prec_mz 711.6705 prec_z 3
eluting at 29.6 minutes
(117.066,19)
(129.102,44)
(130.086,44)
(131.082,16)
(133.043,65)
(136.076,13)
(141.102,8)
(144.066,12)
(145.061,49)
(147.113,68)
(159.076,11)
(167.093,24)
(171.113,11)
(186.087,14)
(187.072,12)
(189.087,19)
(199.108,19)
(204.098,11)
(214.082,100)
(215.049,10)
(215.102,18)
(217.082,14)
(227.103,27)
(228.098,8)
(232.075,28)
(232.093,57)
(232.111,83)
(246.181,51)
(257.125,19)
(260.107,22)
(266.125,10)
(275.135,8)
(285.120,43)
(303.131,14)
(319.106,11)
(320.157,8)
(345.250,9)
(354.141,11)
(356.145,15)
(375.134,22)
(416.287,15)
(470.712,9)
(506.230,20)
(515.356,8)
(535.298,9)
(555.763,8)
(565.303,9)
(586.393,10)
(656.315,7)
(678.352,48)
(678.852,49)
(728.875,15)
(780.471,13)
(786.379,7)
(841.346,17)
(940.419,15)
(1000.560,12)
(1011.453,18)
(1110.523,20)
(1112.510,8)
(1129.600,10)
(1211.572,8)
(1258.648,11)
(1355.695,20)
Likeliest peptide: SGSAC(+57.02)VDTPEEGYH(+57.02)AVAVVK
Reliability: 0.90
Modifications: carbamidomethylation on C5 and carbamidomethylation on H14
Formula: C90H141N25O33S
Monoisotopic mass: 2131.9844 Da
Error: +2.5 ppm
Share of listed intensity explained: 82%
Bond coverage: 15 of 19
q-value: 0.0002
Source protein: Serotransferrin (TF, P27425)
Location: 437-456
Species: Equus caballus
Observed mass: 2131.990 Da
Ion assignments: {"117.066": "a_2", "129.102": "y_1-H2O", "130.086": "y_1-NH3", "131.082": "int(SA-CO)", "133.043": "C(cam) immonium", "136.076": "Y immonium", "145.061": "b_2", "147.113": "y_1", "159.076": "int(SA)", "171.113": "int(AV)", "187.072": "int(EG)", "189.087": "int(DT-CO)", "199.108": "int(TP)", "204.098": "a_3", "214.082": "b_3-H2O", "215.102": "int(VD)", "217.082": "int(DT)", "227.103": "int(PE)", "232.075": "int(AC(+57.02))", "232.093": "b_3", "232.111": "int(C(+57.02)V-CO)", "246.181": "y_2", "260.107": "int(C(+57.02)V)", "266.125": "int(H(+57.02)A)", "275.135": "a_4", "285.120": "b_4-H2O", "303.131": "b_4", "319.106": "int(SAC(+57.02))", "345.250": "y_3", "356.145": "int(PEE)", "375.134": "int(C(+57.02)VD)", "416.287": "y_4", "515.356": "y_5", "565.303": "y_10++", "586.393": "y_6", "678.352": "y_12++", "678.852": "y_12++ 13C", "728.875": "y_13++", "780.471": "y_7", "1000.560": "y_9", "1129.600": "y_10", "1258.648": "y_11", "1355.695": "y_12"}

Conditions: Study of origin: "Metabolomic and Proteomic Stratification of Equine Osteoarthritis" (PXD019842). Material from Equus caballus was analysed. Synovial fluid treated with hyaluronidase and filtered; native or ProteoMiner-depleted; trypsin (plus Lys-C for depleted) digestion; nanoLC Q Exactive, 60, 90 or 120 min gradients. Sample conditions: material: synovial fluid; extract: native (no depletion). The sample was digested using trypsin. Analysis was carried out on Q Exactive.